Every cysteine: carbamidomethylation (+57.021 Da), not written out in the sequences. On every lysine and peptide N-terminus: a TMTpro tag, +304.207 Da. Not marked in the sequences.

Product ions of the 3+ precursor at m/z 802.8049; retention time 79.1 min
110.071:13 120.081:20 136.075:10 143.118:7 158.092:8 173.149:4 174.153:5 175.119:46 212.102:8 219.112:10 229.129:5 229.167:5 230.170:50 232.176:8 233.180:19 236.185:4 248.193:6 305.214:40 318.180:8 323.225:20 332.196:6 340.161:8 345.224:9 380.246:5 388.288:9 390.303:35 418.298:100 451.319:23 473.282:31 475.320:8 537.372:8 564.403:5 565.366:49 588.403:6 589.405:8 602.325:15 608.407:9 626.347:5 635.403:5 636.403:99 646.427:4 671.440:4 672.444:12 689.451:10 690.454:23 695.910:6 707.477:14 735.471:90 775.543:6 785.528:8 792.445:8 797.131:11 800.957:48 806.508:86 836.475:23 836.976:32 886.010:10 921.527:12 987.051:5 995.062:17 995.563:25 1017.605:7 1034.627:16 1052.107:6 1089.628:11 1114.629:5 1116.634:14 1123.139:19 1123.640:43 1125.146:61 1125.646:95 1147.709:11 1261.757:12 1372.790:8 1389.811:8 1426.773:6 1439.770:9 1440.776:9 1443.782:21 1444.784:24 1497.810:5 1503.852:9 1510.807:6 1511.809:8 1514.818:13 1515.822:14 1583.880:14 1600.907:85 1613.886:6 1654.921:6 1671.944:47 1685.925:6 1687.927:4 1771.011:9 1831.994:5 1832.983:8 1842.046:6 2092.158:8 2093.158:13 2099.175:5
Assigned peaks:
175.119 → y(1)
345.224 → y(3)
473.282 → y(4)
602.325 → y(5)
1034.627 → y(6)
1147.709 → y(7)
1261.757 → y(8)
1389.811 → y(9)
1503.852 → y(10)
1600.907 → y(11)
800.957 → y(11)(2+)
1671.944 → y(12)
836.475 → y(12)(2+)
1771.011 → y(13)
886.010 → y(13)(2+)
1842.046 → y(14)
921.527 → y(14)(2+)
995.062 → y(15)(2+)
418.298 → b(1)
565.366 → b(2)
636.403 → b(3)
735.471 → b(4)
806.508 → b(5)
1017.605 → b(7)
1372.790 → b(10)
158.092 → y(1)-17
1583.880 → y(11)-17
792.445 → y(11)-17(2+)
1654.921 → y(12)-17
390.303 → a(1)
537.372 → a(2)
608.407 → a(3)
707.477 → a(4)
797.131 → parent-17(3+)
212.102 → internal PN
219.112 → internal FA
318.180 → internal FAV
340.161 → internal PNQ
120.081 → Imm-F
305.214 → tag ion
836.976 → y(12)(2+) iso1
995.563 → y(15)(2+) iso1
Candidate sequences:
1) LFAVAPNQNLKEQGLR [0.99]
Chemical formula: C96[13C]14H182N26[15N]4O29; Calculated mass: 2405.4040 Da; Bond coverage: 14 of 15; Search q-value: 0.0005; Source protein: Collagen alpha-2(VI) chain (COL6A2, P12110); Location: 187-202

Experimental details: Taxon: Homo sapiens. The proteins were cleaved with trypsin. MS/MS on Orbitrap Exploris 480, fragmentation by HCD.